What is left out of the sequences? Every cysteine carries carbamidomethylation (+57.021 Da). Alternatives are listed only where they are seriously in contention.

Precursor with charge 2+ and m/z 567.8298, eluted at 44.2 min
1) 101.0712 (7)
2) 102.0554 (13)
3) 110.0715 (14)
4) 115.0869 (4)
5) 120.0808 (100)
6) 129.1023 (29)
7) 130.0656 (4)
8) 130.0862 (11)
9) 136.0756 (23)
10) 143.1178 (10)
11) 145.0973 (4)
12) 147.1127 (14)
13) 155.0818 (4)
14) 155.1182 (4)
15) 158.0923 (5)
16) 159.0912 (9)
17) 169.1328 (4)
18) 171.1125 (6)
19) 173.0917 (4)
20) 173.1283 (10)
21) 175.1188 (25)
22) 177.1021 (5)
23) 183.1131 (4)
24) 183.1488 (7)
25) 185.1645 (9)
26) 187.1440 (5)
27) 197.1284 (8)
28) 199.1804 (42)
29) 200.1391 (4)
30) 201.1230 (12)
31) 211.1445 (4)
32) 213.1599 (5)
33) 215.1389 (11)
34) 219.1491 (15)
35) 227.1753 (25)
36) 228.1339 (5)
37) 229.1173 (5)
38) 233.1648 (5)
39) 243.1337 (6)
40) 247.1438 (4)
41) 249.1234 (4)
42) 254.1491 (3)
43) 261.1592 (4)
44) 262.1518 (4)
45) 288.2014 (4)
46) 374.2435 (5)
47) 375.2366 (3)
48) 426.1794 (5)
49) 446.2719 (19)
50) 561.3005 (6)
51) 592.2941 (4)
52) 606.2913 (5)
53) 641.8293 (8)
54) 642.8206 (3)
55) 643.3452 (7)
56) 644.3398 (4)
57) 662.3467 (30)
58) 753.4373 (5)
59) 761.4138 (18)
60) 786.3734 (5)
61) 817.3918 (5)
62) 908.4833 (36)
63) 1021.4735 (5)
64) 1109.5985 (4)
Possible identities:
1. LLFVTDGTLR	99%
Mods: none
Monoisotopic mass: 1133.6445 Da
Precursor error: +0.5 ppm
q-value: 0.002
Neutral mass: 1133.645 Da
Peak annotations:
120.0808: F immonium
199.1804: a2
908.4833: y8
662.3467: y6
227.1753: b2
175.1188: y1
446.2719: y4
761.4138: y7
219.1491: internal FV-CO
201.1230: internal VT
215.1389: internal TL
173.1283: internal VT-CO
197.1284: internal TL-H2O
561.3005: y5
233.1648: internal LF-CO
374.2435: b3
158.0923: y1-NH3
187.1440: internal TL-CO
247.1438: internal FV
288.2014: y2
644.3398: y6-H2O
261.1592: internal LF
183.1131: internal VT-H2O

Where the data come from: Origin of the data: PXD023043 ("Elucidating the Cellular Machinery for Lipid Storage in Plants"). The biological source of the sample is Nicotiana benthamiana. Sample conditions: material: leaf GFP affinity capture eluate; extract: GFP-Trap pull-down, in-gel trypsin digest. enzyme=trypsin. Spectra were acquired on Q Exactive.